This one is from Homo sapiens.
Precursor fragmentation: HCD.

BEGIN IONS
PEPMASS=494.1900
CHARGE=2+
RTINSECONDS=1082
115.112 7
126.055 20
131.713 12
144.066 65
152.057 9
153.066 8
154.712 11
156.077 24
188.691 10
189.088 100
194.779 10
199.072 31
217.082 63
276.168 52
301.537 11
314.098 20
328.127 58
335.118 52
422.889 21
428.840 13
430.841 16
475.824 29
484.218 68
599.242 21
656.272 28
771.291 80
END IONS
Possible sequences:
#1 DTDGDGVGDH [probable, 90%]
Modified residues: none
Formula: C37H54N12O20
Monoisotopic mass: 986.3577 Da
Mass error: +7.8 ppm
Intensity explained: 59%
Cleavages seen: 6 of 9
Protein match: Thrombospondin-2 (THBS2, P35442)
Protein positions: 825-834
Species: Homo sapiens
Observed mass: 986.365 Da
Residues whose order the peaks leave open: D1-T2, G6-V7, G8-D9
Peak assignments: y1 (156.077), y3 (328.127), y5 (484.218), y6 (599.242), y7 (656.272), y8 (771.291), b2 (217.082), b2-H2O (199.072), b3-H2O (314.098), a2 (189.088)